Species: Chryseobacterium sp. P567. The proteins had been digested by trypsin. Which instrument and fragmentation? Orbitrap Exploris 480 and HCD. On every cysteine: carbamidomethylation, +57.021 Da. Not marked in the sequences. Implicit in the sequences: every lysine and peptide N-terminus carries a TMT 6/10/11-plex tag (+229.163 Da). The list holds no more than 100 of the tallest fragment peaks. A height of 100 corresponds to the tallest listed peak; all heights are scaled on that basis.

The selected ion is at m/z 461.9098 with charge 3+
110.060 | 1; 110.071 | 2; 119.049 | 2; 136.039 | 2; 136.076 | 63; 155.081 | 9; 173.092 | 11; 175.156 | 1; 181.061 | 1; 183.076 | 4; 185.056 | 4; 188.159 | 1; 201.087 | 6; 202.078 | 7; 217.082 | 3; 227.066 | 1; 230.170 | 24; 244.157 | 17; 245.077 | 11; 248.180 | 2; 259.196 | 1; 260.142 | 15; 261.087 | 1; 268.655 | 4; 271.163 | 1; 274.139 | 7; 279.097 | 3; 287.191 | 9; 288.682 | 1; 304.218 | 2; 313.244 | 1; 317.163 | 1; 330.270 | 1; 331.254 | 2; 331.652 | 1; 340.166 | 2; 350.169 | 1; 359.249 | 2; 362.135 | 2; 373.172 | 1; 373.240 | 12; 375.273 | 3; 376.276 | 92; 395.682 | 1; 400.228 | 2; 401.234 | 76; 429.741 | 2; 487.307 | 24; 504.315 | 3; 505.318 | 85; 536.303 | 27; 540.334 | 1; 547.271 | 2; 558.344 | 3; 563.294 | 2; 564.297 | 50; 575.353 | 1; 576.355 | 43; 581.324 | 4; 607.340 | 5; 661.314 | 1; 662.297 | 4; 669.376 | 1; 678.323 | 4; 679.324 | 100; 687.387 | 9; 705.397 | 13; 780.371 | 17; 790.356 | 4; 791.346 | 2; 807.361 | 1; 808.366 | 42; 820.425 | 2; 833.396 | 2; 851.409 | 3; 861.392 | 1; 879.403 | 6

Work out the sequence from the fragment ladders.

Precursor m/z = 461.9098, charge = 3+, neutral mass = 1382.708 Da.

The y-ion series, read from the C-terminus, with a start of 19.018 (water plus a proton):
y1 376.276: +357.258 = K(+229.16)
y2 505.318: +129.042 = E
y3 576.355: +71.037 = A
y4 705.397: +129.042 = E
y5 820.425: +115.028 = D
Subtracting the last y ion from MH+: 563.29 = residues left unassigned

b series read N-terminus first; origin at a proton (1.007):
b1 287.191: +286.184 = G with the terminal +229.16
b2 401.234: +114.043 = N
b3 564.297: +163.063 = Y
b4 679.324: +115.027 = D
b5 808.366: +129.042 = E
b6 879.403: +71.037 = A
How far from the last b ion to MH+ minus water? 486.30 = a gap that could be E + K(+229.16)

The peptide comes out as GNYDEAEK, calculated mass 1382.708 Da.

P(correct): 99%
Assigned peaks: y1 = 376.276, y2 = 505.318, y3 = 576.355, y3++ = 288.682, y4 = 705.397, y5 = 820.425, b1 = 287.191, b2 = 401.234, b3 = 564.297, b4 = 679.324, b5 = 808.366, b6 = 879.403, y1-NH3 = 359.249, y2-H2O = 487.307, y2-H2O++ = 244.157, y3-H2O = 558.344, y4-H2O = 687.387, b3-NH3 = 547.271, b4-H2O = 661.314, b4-NH3 = 662.297, b5-H2O = 790.356, b5-NH3 = 791.346, b6-H2O = 861.392, a1 = 259.196, a2 = 373.240, a3 = 536.303, a5 = 780.371, a6 = 851.409, internal-EA-CO = 173.092, internal-EA-H2O = 183.076, internal-EA = 201.087, internal-DE-CO = 217.082, internal-DE-H2O = 227.066, internal-DE = 245.077, internal-YD = 279.097, Y immonium = 136.076, whole tag = 230.170